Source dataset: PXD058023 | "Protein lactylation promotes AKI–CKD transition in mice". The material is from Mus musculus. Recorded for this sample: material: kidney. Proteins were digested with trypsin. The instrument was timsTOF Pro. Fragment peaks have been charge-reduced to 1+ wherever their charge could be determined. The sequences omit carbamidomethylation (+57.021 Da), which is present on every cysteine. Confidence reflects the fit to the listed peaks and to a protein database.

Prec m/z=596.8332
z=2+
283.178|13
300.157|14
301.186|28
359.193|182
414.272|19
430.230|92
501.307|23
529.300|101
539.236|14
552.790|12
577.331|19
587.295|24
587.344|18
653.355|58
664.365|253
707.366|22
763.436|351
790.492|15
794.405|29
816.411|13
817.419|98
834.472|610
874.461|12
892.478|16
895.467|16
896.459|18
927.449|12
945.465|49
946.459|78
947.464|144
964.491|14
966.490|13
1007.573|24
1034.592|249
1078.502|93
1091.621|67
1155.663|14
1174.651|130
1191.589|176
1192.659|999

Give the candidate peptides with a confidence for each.
TGK[Lactyl]AVSYLGPK
Confidence: 90%

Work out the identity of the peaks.
y3+	301.186
y4+	414.272
y5+	577.331
y6+	664.365
y7+	763.436
y8+	834.472
y9+	1034.592
y10+	1091.621
b3+	359.193
b4+	430.230
b5+	529.300
b8+	892.478
y3-H2O+	283.178
b6-NH3++	300.157
b8-H2O+	874.461
a5+	501.307
parent+	1192.659

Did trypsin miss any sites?
No site was missed.

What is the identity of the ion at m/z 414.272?
m/z 414.272: y4+, the last 4 residues (LGPK), charge 1+.